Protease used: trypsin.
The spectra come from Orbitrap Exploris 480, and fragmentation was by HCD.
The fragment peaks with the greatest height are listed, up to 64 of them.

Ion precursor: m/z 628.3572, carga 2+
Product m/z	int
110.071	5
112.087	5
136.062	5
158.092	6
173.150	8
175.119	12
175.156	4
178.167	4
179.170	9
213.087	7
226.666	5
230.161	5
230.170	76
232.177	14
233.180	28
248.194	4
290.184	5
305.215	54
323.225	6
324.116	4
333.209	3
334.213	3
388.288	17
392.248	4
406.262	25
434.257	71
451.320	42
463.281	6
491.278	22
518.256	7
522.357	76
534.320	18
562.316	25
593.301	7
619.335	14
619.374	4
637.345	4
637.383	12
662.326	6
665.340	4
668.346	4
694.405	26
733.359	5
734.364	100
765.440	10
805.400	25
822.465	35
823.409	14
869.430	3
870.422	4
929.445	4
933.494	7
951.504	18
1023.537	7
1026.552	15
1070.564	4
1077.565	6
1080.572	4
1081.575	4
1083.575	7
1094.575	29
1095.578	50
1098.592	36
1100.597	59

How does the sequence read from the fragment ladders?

With m/z 628.3572 and charge 2+, the precursor has a neutral mass of 1254.700 Da.

y series, C-terminal residue first, counted from water plus a proton (19.018):
y1 451.320: +432.302 = K(+304.21)
y2 522.357: +71.037 = A
y3 637.383: +115.026 = D
y4 694.405: +57.022 = G
y5 765.440: +71.035 = A
y6 822.465: +57.025 = G
Remainder from the last y ion to MH+: 433.24 = E with the terminal +304.21

b series, reading in from the N-terminus, initial value a proton (1.007):
b1 434.257: +433.250 = E with the terminal +304.21
b2 491.278: +57.021 = G
b3 562.316: +71.038 = A
b4 619.335: +57.019 = G
b5 734.364: +115.029 = D
b6 805.400: +71.036 = A
MH+ less water exceeds the last b ion by 432.30, corresponding to K(+304.21)

Calculated mass 1254.707 Da; matched peptide (+304.21)-EGAGDAK(+304.21).

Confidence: firm
Assigned peaks: 305.215: tag ion; 406.262: a1; 434.257: b1; 451.320: y1; 463.281: a2; 491.278: b2; 522.357: y2; 534.320: a3; 562.316: b3; 619.335: b4; 619.374: y3-H2O; 637.383: y3; 694.405: y4; 734.364: b5; 765.440: y5; 805.400: b6; 822.465: y6